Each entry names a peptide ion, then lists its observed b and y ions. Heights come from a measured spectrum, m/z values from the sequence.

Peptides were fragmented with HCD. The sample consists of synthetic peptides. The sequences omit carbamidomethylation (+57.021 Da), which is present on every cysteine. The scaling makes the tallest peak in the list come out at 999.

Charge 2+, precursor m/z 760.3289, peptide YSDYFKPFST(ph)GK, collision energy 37
147.113 140 (y1)
204.134 280 (y2)
251.103 410 (b2)
366.130 999 (b3)
529.193 90 (b4)
676.261 60 (b5)
716.302 220 (y6)
844.396 60 (y7)
901.409 40 (b7)
991.465 40 (y8)
1048.477 80 (b8)

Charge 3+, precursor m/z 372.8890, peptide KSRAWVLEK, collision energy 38
147.113 999 (y1)
276.155 353 (y2)
315.180 255 (b5++)
364.714 59 (b6++)
372.235 59 (b3)
389.239 255 (y3)
443.272 118 (b4)
488.308 78 (y4)
494.782 78 (y8++)
629.352 255 (b5)
728.420 137 (b6)

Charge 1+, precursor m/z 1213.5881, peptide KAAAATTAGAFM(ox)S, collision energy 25
342.214 50 (b4)
400.154 80 (y3)
413.251 170 (b5)
514.298 230 (b6)
528.212 60 (y5)
599.249 60 (y6)
615.346 270 (b7)
686.383 859 (b8)
700.297 150 (y7)
743.405 240 (b9)
801.345 150 (y8)
814.442 999 (b10)
961.510 829 (b11)
1108.546 490 (b12)

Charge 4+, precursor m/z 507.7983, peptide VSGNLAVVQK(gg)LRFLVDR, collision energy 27
175.119 80 (y1)
187.108 100 (b2)
269.161 90 (y6+++)
389.214 40 (y3)
403.238 40 (y6++)
459.780 100 (y7++)
463.277 130 (y10+++)
471.256 170 (b5)
496.300 30 (y11+++)
502.298 40 (y4)
542.293 260 (b6)
580.849 240 (y8++)
614.695 70 (y15+++)
641.362 110 (b7)
643.706 120 (y16+++)
644.878 689 (y9++)
694.412 999 (y10++)
743.946 929 (y11++)
779.465 719 (y12++)
836.007 90 (y13++)

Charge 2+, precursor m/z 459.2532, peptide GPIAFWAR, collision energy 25
155.081 500 (b2)
175.119 50 (y1)
246.156 40 (y2)
268.166 220 (b3)
339.203 130 (b4)
382.216 10 (y6++)
430.742 100 (y7++)
432.235 190 (y3)
486.271 30 (b5)
579.304 569 (y4)
650.341 999 (y5)
763.425 350 (y6)

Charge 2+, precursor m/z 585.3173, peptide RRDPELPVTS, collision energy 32
207.098 285 (y2)
313.210 143 (b2)
327.670 285 (b5++)
384.212 428 (b6++)
403.219 999 (y4)
428.236 856 (b3)
432.738 428 (b7++)
482.272 714 (b8++)
516.303 285 (y5)
532.796 428 (b9++)
654.332 143 (b5)
742.398 571 (y7)
767.416 285 (b6)